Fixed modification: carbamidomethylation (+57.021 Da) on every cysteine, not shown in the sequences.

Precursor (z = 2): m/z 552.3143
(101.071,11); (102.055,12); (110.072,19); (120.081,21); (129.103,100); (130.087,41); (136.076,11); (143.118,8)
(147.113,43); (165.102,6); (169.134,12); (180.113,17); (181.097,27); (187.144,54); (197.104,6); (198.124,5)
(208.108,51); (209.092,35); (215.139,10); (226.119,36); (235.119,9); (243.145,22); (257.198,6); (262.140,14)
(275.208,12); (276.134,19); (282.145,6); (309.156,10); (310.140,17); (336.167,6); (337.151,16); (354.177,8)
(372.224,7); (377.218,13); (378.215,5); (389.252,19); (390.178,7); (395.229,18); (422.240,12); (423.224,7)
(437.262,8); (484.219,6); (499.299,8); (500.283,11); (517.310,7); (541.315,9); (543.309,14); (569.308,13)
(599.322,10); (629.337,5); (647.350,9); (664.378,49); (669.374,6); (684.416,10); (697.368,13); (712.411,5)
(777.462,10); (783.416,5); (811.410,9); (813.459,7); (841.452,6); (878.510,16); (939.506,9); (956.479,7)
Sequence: QPTIFQNKK
Certainty: 99%
Runners-up: -
Modifications: none
Formula: C50H82N14O14
Precursor error: +0.5 ppm
Share of listed intensity explained: 71%
Backbone bonds with an ion: 7 of 8
Protein match: Small ribosomal subunit protein uS17 (Rps11, P62281)
Precursor neutral mass: 1102.614 Da
Order taken from the database: Q1-P2
Fragment annotation:
(101.071,11) [a1]; (102.055,12) [unassigned]; (110.072,19) [unassigned]; (120.081,21) [Imm-F]; (129.103,100) [y1-H2O]; (130.087,41) [y1-NH3]; (136.076,11) [unassigned]; (143.118,8) [unassigned]
(147.113,43) [y1]; (165.102,6) [unassigned]; (169.134,12) [unassigned]; (180.113,17) [unassigned]; (181.097,27) [unassigned]; (187.144,54) [internal TI-CO]; (197.104,6) [unassigned]; (198.124,5) [a2]
(208.108,51) [b2-H2O]; (209.092,35) [b2-NH3]; (215.139,10) [internal TI]; (226.119,36) [b2]; (235.119,9) [unassigned]; (243.145,22) [internal NK]; (257.198,6) [y2-H2O]; (262.140,14) [unassigned]
(275.208,12) [y2]; (276.134,19) [internal FQ]; (282.145,6) [unassigned]; (309.156,10) [b3-H2O]; (310.140,17) [b3-NH3]; (336.167,6) [unassigned]; (337.151,16) [unassigned]; (354.177,8) [unassigned]
(372.224,7) [y3-NH3]; (377.218,13) [unassigned]; (378.215,5) [unassigned]; (389.252,19) [y3]; (390.178,7) [internal FQN]; (395.229,18) [unassigned]; (422.240,12) [b4-H2O]; (423.224,7) [b4-NH3]
(437.262,8) [unassigned]; (484.219,6) [unassigned]; (499.299,8) [y4-H2O]; (500.283,11) [y4-NH3]; (517.310,7) [y4]; (541.315,9) [unassigned]; (543.309,14) [precursor-H2O^2+]; (569.308,13) [b5-H2O]
(599.322,10) [unassigned]; (629.337,5) [unassigned]; (647.350,9) [y5-NH3]; (664.378,49) [y5]; (669.374,6) [unassigned]; (684.416,10) [unassigned]; (697.368,13) [b6-H2O]; (712.411,5) [unassigned]
(777.462,10) [y6]; (783.416,5) [unassigned]; (811.410,9) [b7-H2O]; (813.459,7) [unassigned]; (841.452,6) [unassigned]; (878.510,16) [y7]; (939.506,9) [b8-H2O]; (956.479,7) [unassigned]

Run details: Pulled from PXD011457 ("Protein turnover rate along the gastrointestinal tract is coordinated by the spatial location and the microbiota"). The sample analysed here came from Mus musculus. Experimental condition: fraction: SAX fraction pH 11. The enzyme used for digestion was trypsin. The experiment used HCD for fragmentation.